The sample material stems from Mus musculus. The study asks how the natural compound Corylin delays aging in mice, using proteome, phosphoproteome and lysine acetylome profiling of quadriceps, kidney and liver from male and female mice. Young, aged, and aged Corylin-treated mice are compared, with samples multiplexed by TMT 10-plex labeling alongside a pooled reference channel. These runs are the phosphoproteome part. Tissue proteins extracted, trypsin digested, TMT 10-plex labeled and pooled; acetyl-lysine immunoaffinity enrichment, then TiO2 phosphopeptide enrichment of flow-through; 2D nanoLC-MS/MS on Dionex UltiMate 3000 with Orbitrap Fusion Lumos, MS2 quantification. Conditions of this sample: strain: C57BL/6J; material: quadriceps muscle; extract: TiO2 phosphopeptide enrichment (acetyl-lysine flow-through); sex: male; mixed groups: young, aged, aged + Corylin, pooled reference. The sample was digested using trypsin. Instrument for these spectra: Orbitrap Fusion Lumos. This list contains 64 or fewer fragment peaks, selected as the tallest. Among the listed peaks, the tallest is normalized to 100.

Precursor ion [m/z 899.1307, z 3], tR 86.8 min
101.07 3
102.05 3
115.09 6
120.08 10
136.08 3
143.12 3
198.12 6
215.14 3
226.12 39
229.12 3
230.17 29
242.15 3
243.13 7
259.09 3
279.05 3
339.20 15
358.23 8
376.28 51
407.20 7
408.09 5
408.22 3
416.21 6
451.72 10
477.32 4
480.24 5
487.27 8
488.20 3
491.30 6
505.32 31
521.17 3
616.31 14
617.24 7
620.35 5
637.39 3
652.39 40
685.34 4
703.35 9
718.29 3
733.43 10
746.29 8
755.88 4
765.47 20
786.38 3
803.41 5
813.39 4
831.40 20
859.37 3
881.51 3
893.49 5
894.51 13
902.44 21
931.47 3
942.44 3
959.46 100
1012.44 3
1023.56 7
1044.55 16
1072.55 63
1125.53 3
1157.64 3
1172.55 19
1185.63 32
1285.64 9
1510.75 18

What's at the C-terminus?
K, that is, lysine.

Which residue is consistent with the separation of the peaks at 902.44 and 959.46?
The separation is 57.02, consistent with glycine (G) at residue mass 57.02.

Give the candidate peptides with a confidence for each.
[+229.1629]-QEESQAGIIPQLC[+45.9877]EELFEK[+229.1629] (prob. 99%)

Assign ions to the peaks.
376.28 → y1
505.32 → y2
652.39 → y3
765.47 → y4
894.51 → y5
1023.56 → y6
1172.55 → y7
1285.64 → y8
1510.75 → y10
755.88 → y10²⁺
358.23 → b1
487.27 → b2
616.31 → b3
703.35 → b4
831.40 → b5
902.44 → b6
959.46 → b7
1072.55 → b8
1185.63 → b9
803.41 → y11-H2O²⁺
685.34 → b4-H2O
813.39 → b5-H2O
942.44 → b7-NH3
931.47 → a7
1044.55 → a8
1157.64 → a9
198.12 → internal PQ-CO
215.14 → internal EL-CO
226.12 → internal PQ
242.15 → internal QL
243.13 → internal EL
259.09 → internal EE
279.05 → internal C[+45.9877]E
339.20 → internal IPQ
408.09 → internal C[+45.9877]EE
488.20 → internal PQLC[+45.9877]
521.17 → internal LC[+45.9877]EE
617.24 → internal PQLC[+45.9877]E
746.29 → internal PQLC[+45.9877]EE
101.07 → imm(Q)
102.05 → imm(E)
120.08 → imm(F)
230.17 → intact tag

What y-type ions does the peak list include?
y1, y2, y3, y4, y5, y6, y7, y8 and y10.

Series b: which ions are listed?
b1, b2, b3, b4, b5, b6, b7, b8 and b9.

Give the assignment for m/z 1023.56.
The ion observed at m/z 1023.56 is y6. It represents the last 6 residues (EELFEK), charge 1+.